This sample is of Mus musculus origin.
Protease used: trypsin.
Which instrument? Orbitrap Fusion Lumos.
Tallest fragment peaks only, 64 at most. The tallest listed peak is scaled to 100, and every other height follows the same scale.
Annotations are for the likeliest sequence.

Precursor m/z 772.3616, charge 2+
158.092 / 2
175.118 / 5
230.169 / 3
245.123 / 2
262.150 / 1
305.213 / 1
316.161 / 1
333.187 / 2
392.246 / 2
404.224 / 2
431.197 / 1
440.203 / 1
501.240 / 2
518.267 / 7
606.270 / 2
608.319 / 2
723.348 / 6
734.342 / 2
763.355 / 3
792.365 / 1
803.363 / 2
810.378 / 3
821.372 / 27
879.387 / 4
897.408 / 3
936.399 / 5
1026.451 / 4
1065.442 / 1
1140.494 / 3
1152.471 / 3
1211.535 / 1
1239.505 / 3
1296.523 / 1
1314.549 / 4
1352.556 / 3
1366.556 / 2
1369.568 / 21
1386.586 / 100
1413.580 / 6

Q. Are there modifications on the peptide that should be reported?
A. Yes, record a TMTpro tag on the N-terminus.

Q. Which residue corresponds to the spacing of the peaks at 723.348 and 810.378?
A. The step is 87.030; serine (S) has residue mass 87.032 and matches it.

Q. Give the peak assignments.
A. 175.118 -> y1 +R, 262.150 -> y2 +S, 333.187 -> y3 +A, 404.224 -> y4 +A, 518.267 -> y5 +N, 734.342 -> y7 +SE, 821.372 -> y8 +S, 936.399 -> y9 +D, 1065.442 -> y10 +E, 1152.471 -> y11 +S, 392.246 -> b1 +(tmtpro)-S, 608.319 -> b3 +SE, 723.348 -> b4 +D, 810.378 -> b5 +S, 897.408 -> b6 +S, 1026.451 -> b7 +E, 1140.494 -> b8 +N, 1211.535 -> b9 +A, 158.092 -> y1-NH3, 245.123 -> y2-NH3, 316.161 -> y3-NH3, 501.240 -> y5-NH3, 803.363 -> y8-H2O, 792.365 -> b5-H2O, 763.355 -> precursor-H2O^2+, 305.213 -> intact tag

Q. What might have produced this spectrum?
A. (tmtpro)-SSEDSSENAASR [99%]

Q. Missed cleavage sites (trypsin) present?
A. Zero missed sites.

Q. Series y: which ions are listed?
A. y1, y2, y3, y4, y5, y7, y8, y9, y10 and y11.

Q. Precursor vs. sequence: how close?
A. Against the calculated m/z of 772.3614, the error is +0.3 ppm.

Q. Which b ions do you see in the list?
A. b1, b3, b4, b5, b6, b7, b8 and b9.